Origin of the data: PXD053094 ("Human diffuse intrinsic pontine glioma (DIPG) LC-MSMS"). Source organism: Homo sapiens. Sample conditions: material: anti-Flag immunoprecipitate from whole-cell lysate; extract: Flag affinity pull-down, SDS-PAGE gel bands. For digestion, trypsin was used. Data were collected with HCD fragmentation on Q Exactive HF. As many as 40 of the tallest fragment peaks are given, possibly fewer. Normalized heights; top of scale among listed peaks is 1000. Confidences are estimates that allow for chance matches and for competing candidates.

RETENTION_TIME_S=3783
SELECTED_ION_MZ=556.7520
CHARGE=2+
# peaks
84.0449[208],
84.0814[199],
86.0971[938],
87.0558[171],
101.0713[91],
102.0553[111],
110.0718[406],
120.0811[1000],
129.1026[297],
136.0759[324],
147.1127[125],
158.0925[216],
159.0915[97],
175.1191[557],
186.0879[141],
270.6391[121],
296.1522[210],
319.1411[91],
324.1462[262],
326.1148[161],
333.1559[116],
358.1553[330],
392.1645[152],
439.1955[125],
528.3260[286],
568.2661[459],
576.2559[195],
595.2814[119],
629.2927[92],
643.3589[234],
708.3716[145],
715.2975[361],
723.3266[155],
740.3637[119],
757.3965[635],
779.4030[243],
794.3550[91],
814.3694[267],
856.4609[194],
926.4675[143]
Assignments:
mz,ion
86.10,imm. L/I
87.06,imm. N
110.07,imm. H
120.08,imm. F
158.09,y1-NH3
175.12,y1
319.14,b3
326.11,y2
333.16,internal NAF
439.20,y3
576.26,y4
723.33,y5
794.36,y6
Shortlist:
  FGNAFHLC[+47.9847]R, 0.90
Calculated monoisotopic mass: 1111.4869 Da | Precursor error: +2.3 ppm | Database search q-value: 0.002 | From protein: Pre-mRNA-processing-splicing factor 8 (PRPF8, Q6P2Q9) | Residues: 540-548 | Protein's organism: Homo sapiens | Observed mass: 1111.489 Da